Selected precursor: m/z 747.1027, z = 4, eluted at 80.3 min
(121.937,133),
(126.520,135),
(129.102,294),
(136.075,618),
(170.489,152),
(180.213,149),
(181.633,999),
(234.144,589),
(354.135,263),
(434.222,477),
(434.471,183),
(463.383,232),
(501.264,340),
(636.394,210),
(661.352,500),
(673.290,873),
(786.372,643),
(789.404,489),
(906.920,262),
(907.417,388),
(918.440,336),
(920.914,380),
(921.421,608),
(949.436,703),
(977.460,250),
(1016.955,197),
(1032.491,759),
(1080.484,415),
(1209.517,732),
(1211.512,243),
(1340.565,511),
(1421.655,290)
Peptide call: TREGNDLYMEMKESGVINEQNLAESK [50%]; else TREGNDLYMEMKESGVINEQNIAESK [50%]
The sequence fits with Ile and with Leu.
Measured neutral mass: 2984.382 Da
Identified fragments, assuming the first:
y1-H2O	129.102
immonium Y	136.075
y2	234.144
y4	434.222
y6	661.352
b6	673.290
b7	786.372
y7	789.404
y8	918.440
b16 2+	920.914
b16 2+ M+1	921.421
b8	949.436
b17 2+	977.460
y9	1032.491
b9	1080.484
b10	1209.517
b21-NH3 2+	1211.512
b11	1340.565

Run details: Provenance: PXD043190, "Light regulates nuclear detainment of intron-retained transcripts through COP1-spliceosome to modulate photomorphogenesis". In terms of species, the sample is from Arabidopsis thaliana. Recorded for this sample: genotype: DCS1 overexpression (YFP tag); treatment: immunoprecipitation bait DCS1 (YFP tag). Enzyme: trypsin. Note that the data were acquired on Orbitrap Fusion with HCD fragmentation.